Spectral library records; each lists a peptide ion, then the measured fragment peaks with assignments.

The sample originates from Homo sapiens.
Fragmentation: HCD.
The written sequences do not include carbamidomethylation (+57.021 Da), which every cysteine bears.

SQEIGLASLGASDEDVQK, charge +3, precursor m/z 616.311
[
- 948.435 : 100 y9
- 820.375 : 64 y7
- 216.100 : 36 b2
- 548.289 : 33
- 733.345 : 30 y6
- 345.144 : 27 b3
- 891.410 : 26 y8
- 618.316 : 25 y5
- 768.397 : 24 b8-H2O
- 258.147 : 22 y2-NH3
- 666.325 : 22
- 185.167 : 19
- 275.174 : 18 y2
- 628.337 : 16 b6
- 786.415 : 15
- 523.718 : 15
- 489.272 : 15 y4
- 551.300 : 15
- 213.161 : 14
- 374.242 : 13 y3
- 671.283 : 13
- 1095.567 : 12
- 515.251 : 12 b5
- 998.512 : 12
- 173.130 : 12 int(SL-CO)
- 147.114 : 12 y1
- 110.073 : 11
- 129.104 : 11 y1-H2O
- 699.374 : 10 b7
- 384.703 : 10
- 930.432 : 10 y9-H2O
- 257.163 : 10 y2-H2O
- 751.326 : 10
- 458.228 : 10 b4
- 1061.505 : 10
- 171.114 : 10 int(IG)
- 409.660 : 9
- 267.118 : 9
- 447.141 : 9 int(SDED)
- 338.186 : 9
- 674.261 : 9
- 794.433 : 8
- 136.077 : 7
- 175.121 : 7
- 728.819 : 7
- 329.183 : 7 int(GLAS)
- 685.278 : 7
- 697.356 : 7
- 979.425 : 6
- 201.125 : 6 int(SL)
- 931.410 : 6 y9-NH3
- 129.067 : 6 int(GA)
- 1148.550 : 6 y11
- 610.329 : 6 b6-H2O
- 546.211 : 6
- 181.062 : 6
- 1060.966 : 6
- 941.492 : 6
- 240.136 : 6
- 575.199 : 5
- 300.158 : 5 int(EIG)
- 611.310 : 5 b6-NH3
- 395.662 : 5
- 681.362 : 5 b7-H2O
]
Assignment confidence: near certain, 99%

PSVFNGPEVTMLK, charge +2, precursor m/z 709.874
[
- 120.081 : 100 imm. F
- 185.092 : 99 b2
- 129.102 : 93 y1-H2O
- 167.082 : 84 b2-H2O
- 147.113 : 81 y1
- 266.150 : 62 b3-H2O
- 874.473 : 61 y8
- 136.076 : 58
- 1135.580 : 56 y10
- 699.417 : 54
- 110.072 : 54
- 988.514 : 53 y9
- 284.161 : 52 b3
- 130.086 : 51 y1-NH3
- 157.097 : 47 a2
- 175.119 : 44
- 272.175 : 42
- 173.129 : 38 int(VT-CO)
- 201.123 : 37 int(VT)
- 300.171 : 36
- 817.454 : 31 y7
- 260.197 : 30 y2
- 492.288 : 27 y4
- 101.072 : 27
- 102.055 : 27 imm. E
- 159.092 : 24
- 104.053 : 23 imm. M
- 143.118 : 21
- 171.113 : 21
- 391.238 : 20 y3
- 227.103 : 19 int(PE)
- 1321.685 : 18 y12
- 157.134 : 18
- 545.199 : 18
- 130.065 : 18
- 256.166 : 17 a3
- 187.144 : 17
- 971.497 : 17 y9-NH3
- 197.129 : 16
- 185.128 : 16
- 403.234 : 16 a4
- 185.165 : 15
- 602.359 : 15
- 183.113 : 15 int(VT-H2O)
- 215.139 : 15
- 211.144 : 14
- 155.081 : 14 int(GP)
- 200.140 : 13
- 169.098 : 13 int(SV-H2O)
- 159.113 : 13 int(SV-CO)
- 141.103 : 13
- 183.150 : 13
- 219.150 : 12
- 388.099 : 12
- 238.155 : 12
- 199.108 : 12 int(PE-CO)
- 213.087 : 12
- 169.133 : 12
- 129.066 : 11
- 828.445 : 11
- 255.148 : 11
- 187.108 : 11 int(SV)
- 431.230 : 11 b4
- 326.172 : 11 int(PEV)
]
Assignment confidence: near certain, 99%